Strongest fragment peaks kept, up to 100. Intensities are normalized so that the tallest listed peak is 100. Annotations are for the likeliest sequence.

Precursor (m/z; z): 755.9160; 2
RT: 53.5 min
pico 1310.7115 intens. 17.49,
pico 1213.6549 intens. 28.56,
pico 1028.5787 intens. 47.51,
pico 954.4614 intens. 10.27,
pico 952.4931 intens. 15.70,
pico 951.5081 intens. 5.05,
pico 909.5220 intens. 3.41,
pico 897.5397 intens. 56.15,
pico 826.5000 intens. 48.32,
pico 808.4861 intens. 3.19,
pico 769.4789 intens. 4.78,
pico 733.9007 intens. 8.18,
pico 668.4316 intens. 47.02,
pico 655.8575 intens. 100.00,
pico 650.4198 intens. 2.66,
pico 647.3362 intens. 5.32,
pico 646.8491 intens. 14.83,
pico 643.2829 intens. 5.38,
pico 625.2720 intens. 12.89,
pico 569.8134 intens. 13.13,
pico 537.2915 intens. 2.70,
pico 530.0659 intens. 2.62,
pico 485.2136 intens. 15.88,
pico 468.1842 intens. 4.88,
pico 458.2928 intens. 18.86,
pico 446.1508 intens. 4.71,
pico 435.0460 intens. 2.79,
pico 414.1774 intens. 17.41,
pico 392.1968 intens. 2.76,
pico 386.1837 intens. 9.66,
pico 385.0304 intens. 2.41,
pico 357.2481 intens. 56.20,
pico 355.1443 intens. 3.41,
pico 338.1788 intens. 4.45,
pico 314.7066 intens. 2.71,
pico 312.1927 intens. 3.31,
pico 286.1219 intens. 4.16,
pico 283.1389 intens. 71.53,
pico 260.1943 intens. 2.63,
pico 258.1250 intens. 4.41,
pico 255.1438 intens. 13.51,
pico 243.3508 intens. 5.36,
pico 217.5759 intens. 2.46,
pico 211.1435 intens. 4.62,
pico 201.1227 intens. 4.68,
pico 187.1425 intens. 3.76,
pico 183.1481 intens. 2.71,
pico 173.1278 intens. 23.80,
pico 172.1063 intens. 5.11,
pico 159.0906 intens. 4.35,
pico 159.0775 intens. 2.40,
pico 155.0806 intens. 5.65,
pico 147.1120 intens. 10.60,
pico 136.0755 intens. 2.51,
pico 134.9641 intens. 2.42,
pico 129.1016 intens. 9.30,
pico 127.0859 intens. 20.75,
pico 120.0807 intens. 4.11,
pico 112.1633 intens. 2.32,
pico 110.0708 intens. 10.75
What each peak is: y1+ +K 147.1120, y2+ +L 260.1943, y3+ +P 357.2481, y4+ +T 458.2928, y6+ +PI 668.4316, y7+ +T 769.4789, y8+ +G 826.5000, y9+ +A 897.5397, y10+ +M 1028.5787, y12+ +GQ 1213.6549, y13+ +P 1310.7115, y13++ 655.8575, b2+ +SL 201.1227, y1-H2O+ 129.1016, y6-H2O+ 650.4198, y8-H2O+ 808.4861, y11-H2O++ 569.8134, y13-H2O++ 646.8491, a2+ 173.1278, internal-PG-CO 127.0859, internal-PG 155.0806, internal-GT 159.0775, internal-LP-CO 183.1481, internal-LP 211.1435, internal-PGQ 283.1389, internal-TPI 312.1927, internal-PGQM 414.1774, internal-PGQMA 485.2136
Peptide call: SLPGQMAGTPITPLK (high, 99%)
Chemical formula: C67H115N17O20S; Precursor mass error: -3.3 ppm; Residues the ladder does not order: S1-L2, G4-Q5, P10-I11

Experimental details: Sample origin: Homo sapiens. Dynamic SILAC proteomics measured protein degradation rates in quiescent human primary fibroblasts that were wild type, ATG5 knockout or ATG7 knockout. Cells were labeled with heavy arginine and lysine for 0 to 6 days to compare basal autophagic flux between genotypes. Sample details: strain: HCA2-hTert; material: primary fibroblasts; genotype: wild type; treatment: heavy SILAC labeling (13C6 Arg, 13C6 Lys); time: 4 days of labeling; medium: SILAC MEM with 15% dialyzed FBS; setting: confluent quiescent culture; fraction: 6. Fragmentation technique: HCD.